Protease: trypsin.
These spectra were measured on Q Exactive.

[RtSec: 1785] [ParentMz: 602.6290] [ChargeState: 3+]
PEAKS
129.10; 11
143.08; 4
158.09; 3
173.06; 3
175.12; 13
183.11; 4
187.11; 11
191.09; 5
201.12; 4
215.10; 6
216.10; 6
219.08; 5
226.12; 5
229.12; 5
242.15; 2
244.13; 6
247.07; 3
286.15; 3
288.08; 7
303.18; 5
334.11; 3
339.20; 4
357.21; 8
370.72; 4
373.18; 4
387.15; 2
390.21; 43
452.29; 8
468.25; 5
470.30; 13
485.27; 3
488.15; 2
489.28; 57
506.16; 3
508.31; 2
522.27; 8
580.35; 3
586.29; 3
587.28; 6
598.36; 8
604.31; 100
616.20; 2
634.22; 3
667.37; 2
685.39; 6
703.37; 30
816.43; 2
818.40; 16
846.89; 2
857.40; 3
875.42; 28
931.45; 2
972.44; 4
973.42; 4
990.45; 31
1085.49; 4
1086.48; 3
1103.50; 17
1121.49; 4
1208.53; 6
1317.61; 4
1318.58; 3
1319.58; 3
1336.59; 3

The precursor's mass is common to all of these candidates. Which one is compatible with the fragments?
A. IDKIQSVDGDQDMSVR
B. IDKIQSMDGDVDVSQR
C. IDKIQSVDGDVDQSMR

IDKIQSMDGDVDVSQR, choice B.

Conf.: high, 99%
Ion assignments: 175.12 = y1; 303.18 = y2; 390.21 = y3; 489.28 = y4; 604.31 = y5; 703.37 = y6; 818.40 = y7; 875.42 = y8; 990.45 = y9; 1121.49 = y10; 1208.53 = y11; 1336.59 = y12; 846.89 = y15^2+; 229.12 = b2; 357.21 = b3; 470.30 = b4; 598.36 = b5; 685.39 = b6; 816.43 = b7; 931.45 = b8; 1103.50 = b10; 1317.61 = b12; 158.09 = y1-NH3; 286.15 = y2-NH3; 373.18 = y3-NH3; 586.29 = y5-H2O; 587.28 = y5-NH3; 857.40 = y8-H2O; 972.44 = y9-H2O; 973.42 = y9-NH3; 1318.58 = y12-H2O; 1319.58 = y12-NH3; 339.20 = b3-H2O; 452.29 = b4-H2O; 580.35 = b5-H2O; 667.37 = b6-H2O; 1085.49 = b10-H2O; 1086.48 = b10-NH3; 201.12 = a2; 173.06 = internal DG; 187.11 = internal VS; 191.09 = internal SM-CO; 215.10 = internal DV; 216.10 = internal QS; 219.08 = internal SM; 242.15 = internal IQ; 244.13 = internal DK; 247.07 = internal MD; 288.08 = internal DGD; 334.11 = internal SMD; 387.15 = internal DGDV; 485.27 = internal DKIQ